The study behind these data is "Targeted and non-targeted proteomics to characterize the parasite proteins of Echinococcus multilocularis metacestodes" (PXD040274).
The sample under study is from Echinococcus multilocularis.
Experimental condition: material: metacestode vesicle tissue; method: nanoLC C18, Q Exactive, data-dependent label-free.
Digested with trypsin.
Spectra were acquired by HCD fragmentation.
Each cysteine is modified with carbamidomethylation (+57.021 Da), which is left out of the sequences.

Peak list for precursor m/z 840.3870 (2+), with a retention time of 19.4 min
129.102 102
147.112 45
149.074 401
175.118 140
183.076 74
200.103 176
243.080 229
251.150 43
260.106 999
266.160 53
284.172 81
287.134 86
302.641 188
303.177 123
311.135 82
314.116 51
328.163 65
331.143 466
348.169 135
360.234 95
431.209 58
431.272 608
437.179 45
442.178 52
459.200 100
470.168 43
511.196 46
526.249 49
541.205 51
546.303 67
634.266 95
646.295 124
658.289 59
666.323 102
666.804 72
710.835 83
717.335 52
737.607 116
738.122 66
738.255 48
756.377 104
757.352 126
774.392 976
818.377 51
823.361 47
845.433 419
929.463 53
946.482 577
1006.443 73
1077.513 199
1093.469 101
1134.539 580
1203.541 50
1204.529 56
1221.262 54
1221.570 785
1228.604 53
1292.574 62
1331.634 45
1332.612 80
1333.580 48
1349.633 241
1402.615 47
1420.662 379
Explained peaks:
147.112: y1 +K
360.234: y3 +GR
431.272: y4 +A
546.303: y5 +D
774.392: y7 +PM
845.433: y8 +A
946.482: y9 +T
1077.513: y10 +M
1134.539: y11 +G
1221.570: y12 +S
1349.633: y13 +Q
1420.662: y14 +A
710.835: y14^2
260.106: b2 +MQ
331.143: b3 +A
459.200: b4 +Q
129.102: y1-H2O
756.377: y7-H2O
757.352: y7-NH3
929.463: y9-NH3
1203.541: y12-H2O
1204.529: y12-NH3
1331.634: y13-H2O
1332.612: y13-NH3
666.323: y13-H2O^2
666.804: y13-NH3^2
243.080: b2-NH3
314.116: b3-NH3
442.178: b4-NH3
431.209: a4
200.103: internal QA
287.134: internal AQS
328.163: internal QAQ
Plausible peptides:
* MQAQSGMTAPMDAGRK (prob. 99%)
Chemical formula: C66H114N22O23S3; Monoisotopic mass: 1678.7589 Da; Error: +0.3 ppm; Intensity explained: 75%; Bond coverage: 12 of 15; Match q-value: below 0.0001; Protein match: Dynein light chain type 1 2 (EmuJ_000967000, A0A068YI72); Residues: 419-434; Organism: Echinococcus multilocularis; Residues whose order the peaks leave open: M1-Q2, P10-M11, G14-R15